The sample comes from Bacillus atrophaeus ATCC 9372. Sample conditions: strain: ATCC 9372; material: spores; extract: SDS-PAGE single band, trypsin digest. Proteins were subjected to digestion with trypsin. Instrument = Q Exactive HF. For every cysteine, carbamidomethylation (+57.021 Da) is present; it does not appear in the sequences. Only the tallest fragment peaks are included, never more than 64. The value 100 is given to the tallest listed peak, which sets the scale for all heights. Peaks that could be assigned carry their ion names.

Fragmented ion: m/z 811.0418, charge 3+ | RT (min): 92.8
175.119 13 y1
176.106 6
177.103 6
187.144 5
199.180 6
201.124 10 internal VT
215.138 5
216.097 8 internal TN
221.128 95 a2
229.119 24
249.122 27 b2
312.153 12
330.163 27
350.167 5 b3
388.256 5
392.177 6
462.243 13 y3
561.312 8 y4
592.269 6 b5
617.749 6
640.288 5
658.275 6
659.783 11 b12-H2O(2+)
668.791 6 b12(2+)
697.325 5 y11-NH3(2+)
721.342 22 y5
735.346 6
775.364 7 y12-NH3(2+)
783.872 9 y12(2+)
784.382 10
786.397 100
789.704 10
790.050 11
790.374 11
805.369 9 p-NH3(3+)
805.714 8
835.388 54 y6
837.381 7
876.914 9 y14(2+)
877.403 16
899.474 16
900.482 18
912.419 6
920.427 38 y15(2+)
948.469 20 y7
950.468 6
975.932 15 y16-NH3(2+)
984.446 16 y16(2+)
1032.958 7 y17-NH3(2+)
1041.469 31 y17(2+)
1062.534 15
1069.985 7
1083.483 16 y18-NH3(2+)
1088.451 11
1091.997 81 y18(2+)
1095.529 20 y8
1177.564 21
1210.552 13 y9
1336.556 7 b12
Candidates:
1) TFTNQSGEREADFINCVTWR, near certain, 99%
Error: +0.5 ppm
Explained intensity: 59%
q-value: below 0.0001
Protein match: Single-stranded DNA-binding protein (BATR1942_18525, A0ABM5M319)
Position in protein: 36-55
Neutral mass: 2430.104 Da
Residues the ladder does not order: T1-F2, G7-E8, R9-A11, T18-W19